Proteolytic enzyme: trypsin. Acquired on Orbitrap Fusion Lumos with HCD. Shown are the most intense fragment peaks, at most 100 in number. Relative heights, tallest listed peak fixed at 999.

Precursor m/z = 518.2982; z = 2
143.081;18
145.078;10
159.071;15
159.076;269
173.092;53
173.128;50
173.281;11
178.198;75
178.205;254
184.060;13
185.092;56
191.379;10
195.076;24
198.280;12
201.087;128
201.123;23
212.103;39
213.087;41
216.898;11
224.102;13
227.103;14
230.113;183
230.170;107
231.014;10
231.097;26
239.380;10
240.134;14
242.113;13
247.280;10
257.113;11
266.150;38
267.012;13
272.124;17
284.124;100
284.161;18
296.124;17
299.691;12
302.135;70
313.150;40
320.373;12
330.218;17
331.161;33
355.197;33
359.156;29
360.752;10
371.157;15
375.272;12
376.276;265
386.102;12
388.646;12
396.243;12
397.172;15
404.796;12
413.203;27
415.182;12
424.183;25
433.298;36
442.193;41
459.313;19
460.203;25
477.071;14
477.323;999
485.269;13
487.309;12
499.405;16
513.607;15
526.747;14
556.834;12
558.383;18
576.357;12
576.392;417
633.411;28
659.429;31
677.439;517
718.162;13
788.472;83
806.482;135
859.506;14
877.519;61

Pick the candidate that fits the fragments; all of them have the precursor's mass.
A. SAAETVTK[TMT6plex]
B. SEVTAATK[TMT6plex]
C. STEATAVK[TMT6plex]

Option A. The number of matched b and y ions is 10 for A, 2 for B and 1 for C.

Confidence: confident, 99%
Explained peaks: 376.276 [y(1)], 477.323 [y(2)], 576.392 [y(3)], 677.439 [y(4)], 806.482 [y(5)], 877.519 [y(6)], 159.076 [b(2)], 230.113 [b(3)], 359.156 [b(4)], 460.203 [b(5)], 459.313 [y(2)-H2O], 558.383 [y(3)-H2O], 659.429 [y(4)-H2O], 330.218 [y(4)-H2O++], 788.472 [y(5)-H2O], 859.506 [y(6)-H2O], 212.103 [b(3)-H2O], 442.193 [b(5)-H2O], 331.161 [a(4)], 143.081 [int(AA)], 173.092 [int(AE-CO)], 173.128 [int(TV-CO)], 201.087 [int(AE)], 201.123 [int(TV)], 213.087 [int(ET-H2O)], 231.097 [int(ET)], 272.124 [int(AAE)], 284.124 [int(AET-H2O)], 302.135 [int(AET)], 230.170 [tag ion]